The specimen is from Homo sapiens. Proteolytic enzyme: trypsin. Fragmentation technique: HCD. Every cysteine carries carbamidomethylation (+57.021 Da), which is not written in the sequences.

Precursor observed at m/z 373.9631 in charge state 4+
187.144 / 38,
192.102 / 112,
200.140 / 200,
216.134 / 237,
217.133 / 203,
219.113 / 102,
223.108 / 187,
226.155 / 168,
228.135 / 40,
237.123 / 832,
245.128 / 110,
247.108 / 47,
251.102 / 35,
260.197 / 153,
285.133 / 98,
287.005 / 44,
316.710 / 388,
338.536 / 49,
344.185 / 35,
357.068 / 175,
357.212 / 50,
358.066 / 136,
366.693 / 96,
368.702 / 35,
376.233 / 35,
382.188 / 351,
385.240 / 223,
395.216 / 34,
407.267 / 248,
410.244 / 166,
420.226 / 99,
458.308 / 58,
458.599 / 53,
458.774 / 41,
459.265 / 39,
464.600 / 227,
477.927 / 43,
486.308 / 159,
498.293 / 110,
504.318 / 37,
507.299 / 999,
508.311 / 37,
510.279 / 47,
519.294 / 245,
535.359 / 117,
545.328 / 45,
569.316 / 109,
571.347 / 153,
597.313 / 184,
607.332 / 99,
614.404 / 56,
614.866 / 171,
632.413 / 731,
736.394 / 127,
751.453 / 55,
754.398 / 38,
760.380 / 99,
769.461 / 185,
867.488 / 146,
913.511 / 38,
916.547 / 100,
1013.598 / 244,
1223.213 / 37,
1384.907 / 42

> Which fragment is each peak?
y2 = 260.20 | y3 = 407.27 | y4 = 535.36 | y5 = 632.41 | y5 2+ = 316.71 | y6 2+ = 385.24 | y7 = 916.55 | y7 2+ = 458.77 | y8 = 1013.60 | y8 2+ = 507.30 | y8 3+ = 338.54 | y9 2+ = 571.35 | y10 2+ = 614.87 | y10 3+ = 410.24 | y11 3+ = 464.60 | b2-H2O = 247.11 | a2 = 237.12 | int. SK = 216.13 | int. PF-CO = 217.13 | int. YS-CO = 223.11 | int. KP = 226.16 | int. PF = 245.13 | int. YS = 251.10 | int. FH = 285.13 | int. PFH = 382.19 | int. PKFI = 486.31 | int. KPFH = 510.28 | int. PFHPK = 607.33

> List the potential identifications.
TYSKPFHPKFIK
Match confidence: very high, 99%

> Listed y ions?
y2, y3, y4, y5, y6, y7, y8, y9, y10 and y11.

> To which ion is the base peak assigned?
At m/z 507.299: y8 2+, corresponding to the last 8 residues (PFHPKFIK), charge 2+.

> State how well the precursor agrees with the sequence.
The error is -0.4 ppm relative to the theoretical m/z of 373.9632.